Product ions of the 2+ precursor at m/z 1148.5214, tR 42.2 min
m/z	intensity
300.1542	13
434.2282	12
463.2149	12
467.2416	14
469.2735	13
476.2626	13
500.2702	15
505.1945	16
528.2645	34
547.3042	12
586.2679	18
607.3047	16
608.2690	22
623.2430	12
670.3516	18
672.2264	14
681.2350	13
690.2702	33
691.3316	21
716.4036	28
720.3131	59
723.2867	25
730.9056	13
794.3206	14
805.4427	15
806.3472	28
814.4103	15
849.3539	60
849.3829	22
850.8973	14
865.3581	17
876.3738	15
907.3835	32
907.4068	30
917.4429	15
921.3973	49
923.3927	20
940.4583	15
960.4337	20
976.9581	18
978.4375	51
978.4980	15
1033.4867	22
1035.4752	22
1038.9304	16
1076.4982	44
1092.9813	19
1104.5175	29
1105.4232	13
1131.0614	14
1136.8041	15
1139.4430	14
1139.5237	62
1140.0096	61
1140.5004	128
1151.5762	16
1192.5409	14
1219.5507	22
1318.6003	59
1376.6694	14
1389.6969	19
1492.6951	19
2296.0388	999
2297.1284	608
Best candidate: IADLDYDTAVDALAENGDDTAK (99%)
Elemental formula: C96H150N24O41; Monoisotopic mass: 2295.0390 Da; Bond coverage: 13 of 21; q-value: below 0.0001; Source protein: Two-component response regulator (CCNA_02783, A0A0H3CD37); Observed mass: 2295.028 Da
Marked peaks: b3 at 300.1542 | y4 at 434.2282 | a5 at 500.2702 | b5 at 528.2645 | b6 at 691.3316 | y7 at 720.3131 | b7 at 806.3472 | y8 at 849.3539 | y17-NH3^2 at 876.3738 | b8 at 907.4068 | b9-H2O at 960.4337 | b9 at 978.4375 | y10 at 1033.4867 | y11 at 1104.5175 | p-H2O^2 at 1139.5237 | p-NH3^2 at 1140.0096 | b11 at 1192.5409 | y12 at 1219.5507 | y13 at 1318.6003 | b13 at 1376.6694 | p at 2296.0388

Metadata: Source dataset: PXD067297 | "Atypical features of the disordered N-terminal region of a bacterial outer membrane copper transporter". Sample from Caulobacter vibrioides NA1000. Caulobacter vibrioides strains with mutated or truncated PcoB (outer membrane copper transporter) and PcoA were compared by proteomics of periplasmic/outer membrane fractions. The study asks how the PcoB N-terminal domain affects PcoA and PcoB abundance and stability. The peptides result from digestion with trypsin. Recorded on timsTOF Pro.